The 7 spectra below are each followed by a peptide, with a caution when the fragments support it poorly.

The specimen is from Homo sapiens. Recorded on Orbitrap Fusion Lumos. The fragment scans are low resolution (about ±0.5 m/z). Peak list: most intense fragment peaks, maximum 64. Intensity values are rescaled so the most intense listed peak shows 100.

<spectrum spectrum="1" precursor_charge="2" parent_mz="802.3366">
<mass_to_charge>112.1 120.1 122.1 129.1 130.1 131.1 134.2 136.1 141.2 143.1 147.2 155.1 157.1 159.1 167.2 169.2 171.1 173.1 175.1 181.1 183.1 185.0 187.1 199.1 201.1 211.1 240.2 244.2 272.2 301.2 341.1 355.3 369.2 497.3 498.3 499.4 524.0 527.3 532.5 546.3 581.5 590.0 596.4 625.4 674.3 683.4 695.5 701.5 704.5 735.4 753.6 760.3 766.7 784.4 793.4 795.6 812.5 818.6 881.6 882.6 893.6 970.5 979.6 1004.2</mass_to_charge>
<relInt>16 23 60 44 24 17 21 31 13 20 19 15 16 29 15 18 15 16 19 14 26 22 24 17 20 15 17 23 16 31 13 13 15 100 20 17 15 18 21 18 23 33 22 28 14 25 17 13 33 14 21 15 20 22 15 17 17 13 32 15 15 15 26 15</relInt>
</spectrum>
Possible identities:
  SAADS(+79.97)IS(+79.97)ESVPVGPK (very likely, 90%)
Theoretical neutral mass: 1602.6580 Da
Protein match: Ubiquitin carboxyl-terminal hydrolase 5 (USP5, P45974)
Residues: 779-793
Taxon: Homo sapiens
Fragment assignments:
m/z 129.1: y1-18
m/z 147.2: y1
m/z 159.1: b2
m/z 244.2: y2
m/z 301.2: y3
m/z 497.3: y5
m/z 498.3: y5+i
m/z 527.3: b6-98
m/z 596.4: y6
m/z 683.4: y7
m/z 753.6: prec-98(2+)
m/z 793.4: prec-18(2+)
m/z 812.5: y8
m/z 881.6: y9-98
m/z 882.6: y9-98+i
m/z 979.6: y9

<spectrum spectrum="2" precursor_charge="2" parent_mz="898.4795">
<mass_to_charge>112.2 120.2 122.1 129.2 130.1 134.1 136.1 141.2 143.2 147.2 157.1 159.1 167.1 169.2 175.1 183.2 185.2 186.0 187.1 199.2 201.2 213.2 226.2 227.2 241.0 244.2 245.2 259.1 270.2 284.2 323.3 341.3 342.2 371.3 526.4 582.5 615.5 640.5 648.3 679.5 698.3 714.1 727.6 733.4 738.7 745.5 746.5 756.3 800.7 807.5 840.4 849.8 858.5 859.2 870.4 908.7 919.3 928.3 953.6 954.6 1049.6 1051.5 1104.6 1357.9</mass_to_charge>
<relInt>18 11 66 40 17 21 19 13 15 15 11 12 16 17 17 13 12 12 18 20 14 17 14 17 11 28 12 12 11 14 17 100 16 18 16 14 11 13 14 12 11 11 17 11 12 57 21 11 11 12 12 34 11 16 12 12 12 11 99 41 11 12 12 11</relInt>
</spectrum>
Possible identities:
  LTRPFPTGT(+79.97)PPPLPPK (very likely, 90%)
  LTRPFPT(+79.97)GTPPPLPPK (long shot, 5%)
Theoretical neutral mass: 1794.9434 Da
Protein match: SH3-containing GRB2-like protein 3-interacting protein 1 (SGIP1, Q9BQI5)
Residues: 239-254
Taxon: Homo sapiens
Fragment assignments (first sequence):
m/z 120.2: immonium F
m/z 129.2: y1-18
m/z 147.2: y1
m/z 187.1: a2
m/z 226.2: y2-18
m/z 227.2: y2-17
m/z 244.2: y2
m/z 323.3: y3-18
m/z 341.3: y3
m/z 371.3: b3
m/z 615.5: b5
m/z 648.3: y6
m/z 679.5: b13-98(2+)
m/z 727.6: y7-18
m/z 745.5: y7
m/z 746.5: y7+i
m/z 849.8: prec-98(2+)
m/z 870.4: b8
m/z 953.6: b9-98
m/z 954.6: b9-98+i
m/z 1051.5: b9
m/z 1357.9: b13-98

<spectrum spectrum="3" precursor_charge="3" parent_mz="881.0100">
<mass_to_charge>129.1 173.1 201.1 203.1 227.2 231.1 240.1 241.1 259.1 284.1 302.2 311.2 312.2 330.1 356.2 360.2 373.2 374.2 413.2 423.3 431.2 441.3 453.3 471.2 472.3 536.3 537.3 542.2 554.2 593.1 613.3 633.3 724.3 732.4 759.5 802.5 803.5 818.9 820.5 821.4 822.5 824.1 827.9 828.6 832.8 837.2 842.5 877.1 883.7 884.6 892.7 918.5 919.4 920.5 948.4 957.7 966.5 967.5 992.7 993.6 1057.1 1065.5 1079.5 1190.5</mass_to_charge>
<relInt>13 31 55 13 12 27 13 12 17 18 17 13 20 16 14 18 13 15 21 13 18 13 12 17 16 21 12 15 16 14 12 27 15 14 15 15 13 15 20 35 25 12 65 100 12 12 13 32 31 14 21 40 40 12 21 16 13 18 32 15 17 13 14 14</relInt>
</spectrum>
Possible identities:
  AETEEAEEPEEDGEEHVC(+57.02)VS(+79.97)ASK (toss-up, 55%)
  AETEEAEEPEEDGEEHVC(+57.02)VSAS(+79.97)K (toss-up, 40%)
Protein match: Microtubule-associated protein 1B (MAP1B, P46821)
Residues: 946-968
Taxon: Homo sapiens
Fragment assignments (first sequence):
m/z 129.1: y1-18
m/z 173.1: a2
m/z 201.1: b2
m/z 284.1: b3-18
m/z 302.2: b3
m/z 374.2: y4-98
m/z 413.2: b4-18
m/z 431.2: b4
m/z 542.2: b5-18
m/z 554.2: y5-17
m/z 593.1: y11-98(2+)
m/z 613.3: b6-18 or y10(2+)
m/z 633.3: y6-98
m/z 732.4: y7-98
m/z 828.6: y14(2+)
m/z 877.1: y15(2+)
m/z 892.7: y16-98(2+)
m/z 967.5: y8
m/z 992.7: y18-98(2+)
m/z 1057.1: y19-98(2+)
m/z 1079.5: y9-17

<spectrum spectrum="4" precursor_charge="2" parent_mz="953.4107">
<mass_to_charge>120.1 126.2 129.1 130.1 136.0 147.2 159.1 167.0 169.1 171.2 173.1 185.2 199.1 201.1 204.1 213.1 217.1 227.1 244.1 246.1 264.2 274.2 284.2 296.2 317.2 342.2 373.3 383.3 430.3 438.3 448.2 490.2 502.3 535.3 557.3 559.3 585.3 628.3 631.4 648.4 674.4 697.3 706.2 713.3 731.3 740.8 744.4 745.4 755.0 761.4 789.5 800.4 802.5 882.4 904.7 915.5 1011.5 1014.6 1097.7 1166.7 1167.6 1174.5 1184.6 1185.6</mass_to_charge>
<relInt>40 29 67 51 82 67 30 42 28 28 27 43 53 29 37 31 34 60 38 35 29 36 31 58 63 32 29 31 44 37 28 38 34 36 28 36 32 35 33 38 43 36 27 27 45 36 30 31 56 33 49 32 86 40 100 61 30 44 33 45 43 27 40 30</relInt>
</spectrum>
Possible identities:
  ETS(+79.97)PESS(+79.97)LIQDEIAVK (toss-up, 50%)
  ETS(+79.97)PES(+79.97)SLIQDEIAVK (long shot, 30%)
  ET(+79.97)SPESS(+79.97)LIQDEIAVK (long shot, 5%)
Protein match: Microtubule-associated protein 2 (MAP2, P11137)
Residues: 1153-1168
Taxon: Homo sapiens
Fragment assignments (first sequence):
m/z 147.2: y1
m/z 213.1: b2-18
m/z 246.1: y2
m/z 317.2: y3
m/z 430.3: y4
m/z 559.3: y5
m/z 674.4: y6
m/z 706.2: y12(2+) or y13-98(2+)
m/z 755.0: y13(2+)
m/z 802.5: y7
m/z 904.7: prec-98(2+)
m/z 915.5: y8
m/z 1184.6: y11-98
m/z 1185.6: y11-98+i

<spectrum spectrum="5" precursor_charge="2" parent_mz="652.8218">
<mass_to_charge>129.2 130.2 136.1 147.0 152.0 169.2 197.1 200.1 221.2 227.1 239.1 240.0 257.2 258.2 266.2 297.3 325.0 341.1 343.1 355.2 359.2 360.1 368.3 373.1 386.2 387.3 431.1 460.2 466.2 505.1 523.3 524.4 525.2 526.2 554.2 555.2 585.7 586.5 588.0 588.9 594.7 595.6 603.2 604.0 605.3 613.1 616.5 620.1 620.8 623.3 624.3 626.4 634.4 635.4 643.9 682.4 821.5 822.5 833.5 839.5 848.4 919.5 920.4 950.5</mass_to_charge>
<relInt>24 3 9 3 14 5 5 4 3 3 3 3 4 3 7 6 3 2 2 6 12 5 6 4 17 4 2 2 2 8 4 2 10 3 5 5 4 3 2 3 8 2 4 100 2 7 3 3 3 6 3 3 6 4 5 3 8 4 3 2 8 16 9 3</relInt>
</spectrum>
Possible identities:
  AGKEPAKPS(+79.97)PSR (very likely, 95%)
Theoretical neutral mass: 1303.6286 Da
Protein match: RalA-binding protein 1 (RALBP1, Q15311)
Residues: 637-648
Taxon: Homo sapiens
Fragment assignments:
m/z 129.2: b2
m/z 239.1: b3-18
m/z 240.0: b3-17
m/z 257.2: b3
m/z 359.2: y3
m/z 368.3: b4-18
m/z 386.2: b4
m/z 387.3: b4+i
m/z 466.2: b5-17
m/z 525.2: y5-98 or y9(2+)
m/z 554.2: b6
m/z 604.0: prec-98(2+)
m/z 605.3: y5-18
m/z 623.3: y5
m/z 624.3: y5+i
m/z 682.4: b7
m/z 821.5: y8-98
m/z 848.4: b9-98
m/z 919.5: y8
m/z 920.4: y8+i
m/z 950.5: y9-98

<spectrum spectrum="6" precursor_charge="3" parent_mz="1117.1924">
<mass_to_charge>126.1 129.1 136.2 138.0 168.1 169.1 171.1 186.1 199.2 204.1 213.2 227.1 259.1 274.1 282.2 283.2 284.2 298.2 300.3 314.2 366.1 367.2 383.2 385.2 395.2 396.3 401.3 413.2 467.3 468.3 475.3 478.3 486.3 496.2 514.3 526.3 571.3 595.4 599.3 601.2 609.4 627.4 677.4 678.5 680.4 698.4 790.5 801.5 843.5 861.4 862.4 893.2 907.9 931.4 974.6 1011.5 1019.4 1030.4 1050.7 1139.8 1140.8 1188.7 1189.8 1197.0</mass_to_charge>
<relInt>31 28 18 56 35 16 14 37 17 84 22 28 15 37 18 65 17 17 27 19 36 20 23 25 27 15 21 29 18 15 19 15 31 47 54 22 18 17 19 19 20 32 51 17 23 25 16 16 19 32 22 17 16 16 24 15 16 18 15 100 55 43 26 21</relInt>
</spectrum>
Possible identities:
  TPDSLIAYIPGKPSPIPEVSEES(+79.97)EEEEQAK (likely, 70%)
  TPDSLIAYIPGKPS(+79.97)PIPEVSEESEEEEQAK (long shot, 15%)
  TPDSLIAYIPGKPSPIPEVS(+79.97)EESEEEEQAK (long shot, 15%)
Protein match: Ankyrin-3 (ANK3, Q12955)
Residues: 3185-3214
Taxon: Homo sapiens
Fragment assignments (first sequence):
m/z 129.1: y1-18
m/z 136.2: immonium Y
m/z 171.1: a2
m/z 199.2: b2
m/z 314.2: b3
m/z 383.2: b4-18
m/z 401.3: b4
m/z 475.3: y4
m/z 496.2: b5-18
m/z 514.3: b5
m/z 595.4: y10-98(2+)
m/z 599.3: a6
m/z 609.4: b6-18
m/z 627.4: b6
m/z 677.4: b13(2+)
m/z 680.4: b7-18
m/z 698.4: b7
m/z 843.5: b8-18
m/z 861.4: b8
m/z 931.4: y8-98
m/z 974.6: b9
m/z 1139.8: y21-98(2+) or y20(2+)
m/z 1188.7: y21(2+)

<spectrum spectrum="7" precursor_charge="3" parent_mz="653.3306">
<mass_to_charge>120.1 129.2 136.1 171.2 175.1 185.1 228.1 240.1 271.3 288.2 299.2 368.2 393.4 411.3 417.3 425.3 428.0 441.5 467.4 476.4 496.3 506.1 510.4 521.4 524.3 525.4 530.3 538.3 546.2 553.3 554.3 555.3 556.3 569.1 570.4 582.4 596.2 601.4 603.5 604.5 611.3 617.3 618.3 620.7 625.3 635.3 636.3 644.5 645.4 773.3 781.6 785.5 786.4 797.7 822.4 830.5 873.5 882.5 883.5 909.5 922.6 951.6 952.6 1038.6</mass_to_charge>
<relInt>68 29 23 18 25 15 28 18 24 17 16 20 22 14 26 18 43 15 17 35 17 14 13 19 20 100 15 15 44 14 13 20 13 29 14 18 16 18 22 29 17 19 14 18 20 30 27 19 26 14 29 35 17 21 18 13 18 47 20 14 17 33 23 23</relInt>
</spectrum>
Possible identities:
  LGGAPAAQGVSPS(+79.97)PSAILER (very likely, 95%)
Theoretical neutral mass: 1956.9670 Da
Protein match: SRC kinase signaling inhibitor 1 (SRCIN1, Q9C0H9)
Residues: 352-371
Taxon: Homo sapiens
Fragment assignments:
m/z 171.2: b2
m/z 175.1: y1
m/z 228.1: b3
m/z 299.2: b4
m/z 393.4: y7(2+)
m/z 417.3: y3
m/z 428.0: y8-98(2+)
m/z 467.4: b6
m/z 476.4: y9-98(2+)
m/z 525.4: y9(2+)
m/z 530.3: y4
m/z 538.3: b7
m/z 601.4: y5
m/z 620.7: prec-98(3+)
m/z 785.5: y7
m/z 786.4: y7+i
m/z 822.4: b10
m/z 830.5: y16(2+)
m/z 909.5: b11
m/z 951.6: y9-98
m/z 1038.6: y10-98